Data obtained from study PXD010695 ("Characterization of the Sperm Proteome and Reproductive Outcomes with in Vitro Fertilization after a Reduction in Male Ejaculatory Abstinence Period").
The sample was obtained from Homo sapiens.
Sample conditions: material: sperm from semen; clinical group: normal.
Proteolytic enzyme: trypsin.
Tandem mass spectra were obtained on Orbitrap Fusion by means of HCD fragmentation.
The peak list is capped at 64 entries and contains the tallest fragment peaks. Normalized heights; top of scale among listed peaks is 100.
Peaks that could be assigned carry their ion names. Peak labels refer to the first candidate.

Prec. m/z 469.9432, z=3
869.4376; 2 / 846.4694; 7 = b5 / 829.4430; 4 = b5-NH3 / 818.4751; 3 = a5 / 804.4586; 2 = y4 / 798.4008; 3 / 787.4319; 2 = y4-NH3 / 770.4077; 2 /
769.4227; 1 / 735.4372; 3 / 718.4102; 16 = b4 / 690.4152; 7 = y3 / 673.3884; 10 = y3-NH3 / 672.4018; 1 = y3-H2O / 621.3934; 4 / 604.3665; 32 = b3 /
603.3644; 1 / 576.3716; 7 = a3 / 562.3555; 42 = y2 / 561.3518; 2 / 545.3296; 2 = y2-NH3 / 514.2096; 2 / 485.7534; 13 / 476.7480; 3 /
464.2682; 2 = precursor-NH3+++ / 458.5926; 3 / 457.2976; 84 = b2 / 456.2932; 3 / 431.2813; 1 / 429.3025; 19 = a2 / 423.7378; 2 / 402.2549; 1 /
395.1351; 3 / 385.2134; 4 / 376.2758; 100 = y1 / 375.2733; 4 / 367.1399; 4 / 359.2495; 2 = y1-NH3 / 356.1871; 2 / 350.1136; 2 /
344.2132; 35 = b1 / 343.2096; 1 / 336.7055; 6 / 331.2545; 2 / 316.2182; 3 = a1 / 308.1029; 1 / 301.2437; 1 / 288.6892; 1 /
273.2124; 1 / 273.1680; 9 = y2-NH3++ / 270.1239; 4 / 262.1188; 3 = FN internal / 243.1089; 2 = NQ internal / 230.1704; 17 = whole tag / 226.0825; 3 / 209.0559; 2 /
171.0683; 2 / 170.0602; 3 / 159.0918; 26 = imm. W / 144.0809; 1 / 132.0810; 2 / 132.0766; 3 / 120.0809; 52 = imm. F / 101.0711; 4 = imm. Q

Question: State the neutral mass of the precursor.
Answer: Evaluating 3 × (m/z − 1.00728) gives 1406.808 Da.

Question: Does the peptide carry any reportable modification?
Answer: Yes. Modification entry: a TMT 6/10/11-plex tag on the N-terminus and a TMT 6/10/11-plex tag on K7.

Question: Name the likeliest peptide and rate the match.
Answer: [TMT6plex]-NLFNQWK[TMT6plex] - firm

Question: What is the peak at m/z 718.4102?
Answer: That peak, m/z 718.4102, is b4: the first 4 residues (NLFN), charge 1+.

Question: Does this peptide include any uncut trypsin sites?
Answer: There are none.

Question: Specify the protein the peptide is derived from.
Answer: A-kinase anchor protein 4 (AKAP4, Q5JQC9), residues 410 to 416.

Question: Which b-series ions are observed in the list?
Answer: b1, b2, b3, b4 and b5.